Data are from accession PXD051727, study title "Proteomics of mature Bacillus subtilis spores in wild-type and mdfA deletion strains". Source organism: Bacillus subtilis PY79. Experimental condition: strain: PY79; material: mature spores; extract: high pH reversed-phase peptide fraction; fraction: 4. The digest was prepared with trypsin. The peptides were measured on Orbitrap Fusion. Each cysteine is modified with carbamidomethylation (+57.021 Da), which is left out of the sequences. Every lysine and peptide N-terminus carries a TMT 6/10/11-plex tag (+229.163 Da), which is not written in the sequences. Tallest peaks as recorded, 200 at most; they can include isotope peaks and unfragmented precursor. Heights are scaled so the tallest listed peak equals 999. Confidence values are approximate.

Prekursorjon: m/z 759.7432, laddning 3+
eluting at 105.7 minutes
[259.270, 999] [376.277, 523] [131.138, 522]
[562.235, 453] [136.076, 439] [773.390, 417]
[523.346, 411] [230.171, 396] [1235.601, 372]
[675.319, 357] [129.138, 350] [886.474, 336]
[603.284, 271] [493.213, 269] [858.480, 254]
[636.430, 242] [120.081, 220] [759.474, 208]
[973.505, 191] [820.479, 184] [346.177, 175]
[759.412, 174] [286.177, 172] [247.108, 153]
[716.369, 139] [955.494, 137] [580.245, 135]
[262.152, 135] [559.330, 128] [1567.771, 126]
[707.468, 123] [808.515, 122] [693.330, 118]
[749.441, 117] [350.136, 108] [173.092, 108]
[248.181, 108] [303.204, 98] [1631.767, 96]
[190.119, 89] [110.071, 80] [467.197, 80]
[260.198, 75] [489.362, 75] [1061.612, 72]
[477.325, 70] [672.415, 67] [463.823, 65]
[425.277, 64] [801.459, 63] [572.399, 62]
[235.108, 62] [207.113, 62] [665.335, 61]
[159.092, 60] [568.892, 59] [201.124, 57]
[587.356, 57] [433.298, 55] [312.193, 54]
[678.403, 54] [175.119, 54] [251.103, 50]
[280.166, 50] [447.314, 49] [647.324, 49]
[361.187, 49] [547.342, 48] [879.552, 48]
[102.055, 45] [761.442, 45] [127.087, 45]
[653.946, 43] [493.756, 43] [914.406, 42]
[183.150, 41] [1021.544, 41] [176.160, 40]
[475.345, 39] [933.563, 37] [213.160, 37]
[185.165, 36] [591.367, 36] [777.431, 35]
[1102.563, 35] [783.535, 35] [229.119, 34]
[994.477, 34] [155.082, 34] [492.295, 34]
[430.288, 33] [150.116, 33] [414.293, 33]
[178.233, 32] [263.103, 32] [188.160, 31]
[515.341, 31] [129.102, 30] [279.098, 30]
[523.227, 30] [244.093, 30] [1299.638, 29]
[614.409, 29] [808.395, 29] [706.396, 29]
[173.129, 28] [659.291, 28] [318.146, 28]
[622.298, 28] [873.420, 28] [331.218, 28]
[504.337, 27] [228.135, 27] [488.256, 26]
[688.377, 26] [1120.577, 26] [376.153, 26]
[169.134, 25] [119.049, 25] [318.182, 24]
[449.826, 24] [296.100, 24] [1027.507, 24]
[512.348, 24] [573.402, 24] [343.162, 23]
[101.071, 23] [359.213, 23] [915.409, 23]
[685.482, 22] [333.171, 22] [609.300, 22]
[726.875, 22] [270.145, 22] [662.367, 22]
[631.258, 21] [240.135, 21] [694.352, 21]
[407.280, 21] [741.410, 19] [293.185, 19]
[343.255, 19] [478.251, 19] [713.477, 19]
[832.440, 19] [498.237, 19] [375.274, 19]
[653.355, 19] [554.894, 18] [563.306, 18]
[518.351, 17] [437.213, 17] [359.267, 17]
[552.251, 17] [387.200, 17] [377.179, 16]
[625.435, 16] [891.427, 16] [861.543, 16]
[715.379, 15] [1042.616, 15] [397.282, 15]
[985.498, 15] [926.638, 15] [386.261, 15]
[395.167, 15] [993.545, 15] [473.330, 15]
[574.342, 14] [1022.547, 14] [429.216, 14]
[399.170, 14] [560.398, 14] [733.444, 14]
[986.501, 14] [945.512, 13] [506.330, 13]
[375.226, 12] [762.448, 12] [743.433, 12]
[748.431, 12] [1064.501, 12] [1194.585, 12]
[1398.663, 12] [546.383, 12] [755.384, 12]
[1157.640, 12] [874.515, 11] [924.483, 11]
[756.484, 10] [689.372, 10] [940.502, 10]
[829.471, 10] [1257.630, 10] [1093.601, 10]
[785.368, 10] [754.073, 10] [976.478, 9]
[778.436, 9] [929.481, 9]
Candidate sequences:
#1 EEDIGLSFDYATALFK	99%
Calculated mass: 2276.1982 Da | Precursor mass error: +4.2 ppm | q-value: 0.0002 | Protein: Surfactin synthase subunit 2 (srfAB, Q04747) | Neutral mass: 2276.208 Da | Order not shown by the fragments: none
Labelled peaks:
* 376.277 = y1
* 523.346 = y2
* 636.430 = y3
* 707.468 = y4
* 808.515 = y5
* 879.552 = y6
* 1042.616 = y7
* 1157.640 = y8
* 359.213 = b1
* 488.256 = b2
* 603.284 = b3
* 716.369 = b4
* 773.390 = b5
* 886.474 = b6
* 973.505 = b7
* 1120.577 = b8
* 1235.601 = b9
* 1398.663 = b10
* 861.543 = y6-H2O
* 755.384 = b5-H2O
* 955.494 = b7-H2O
* 1102.563 = b8-H2O
* 331.218 = a1
* 688.377 = a4
* 858.480 = a6
* 945.512 = a7
* 754.073 = prec-NH3+++
* 286.177 = int(TAL)
* 350.136 = int(SFD)
* 102.055 = Imm-E
* 120.081 = Imm-F
* 136.076 = Imm-Y
* 230.171 = whole tag
* 129.138 = reporter
* 131.138 = reporter